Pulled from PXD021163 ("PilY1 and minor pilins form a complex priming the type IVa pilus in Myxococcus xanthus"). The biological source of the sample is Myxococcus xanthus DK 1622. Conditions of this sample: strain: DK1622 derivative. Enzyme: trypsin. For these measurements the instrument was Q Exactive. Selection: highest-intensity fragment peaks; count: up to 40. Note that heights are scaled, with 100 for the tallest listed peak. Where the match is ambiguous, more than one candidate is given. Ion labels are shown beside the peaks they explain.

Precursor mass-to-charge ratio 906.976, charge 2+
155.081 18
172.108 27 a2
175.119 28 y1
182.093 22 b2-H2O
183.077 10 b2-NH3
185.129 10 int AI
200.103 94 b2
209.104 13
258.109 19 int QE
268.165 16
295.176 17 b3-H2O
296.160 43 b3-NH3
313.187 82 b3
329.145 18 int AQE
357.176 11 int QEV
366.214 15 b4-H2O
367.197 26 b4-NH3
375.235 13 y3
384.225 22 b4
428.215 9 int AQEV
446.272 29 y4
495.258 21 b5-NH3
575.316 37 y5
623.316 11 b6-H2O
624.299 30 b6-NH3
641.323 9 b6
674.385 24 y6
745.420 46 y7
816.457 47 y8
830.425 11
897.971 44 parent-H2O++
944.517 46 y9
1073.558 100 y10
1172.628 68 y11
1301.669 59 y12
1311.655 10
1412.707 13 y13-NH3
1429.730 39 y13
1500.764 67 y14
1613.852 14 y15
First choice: QAIAQEVEQAAVEATVR
Certainty: 0.99
Alternative assignments: none close
Modifications: none
Elemental formula: C76H129N23O28
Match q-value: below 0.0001
Measured neutral mass: 1811.937 Da
Order not fixed by the main ion series: Q1-A2, T15-V16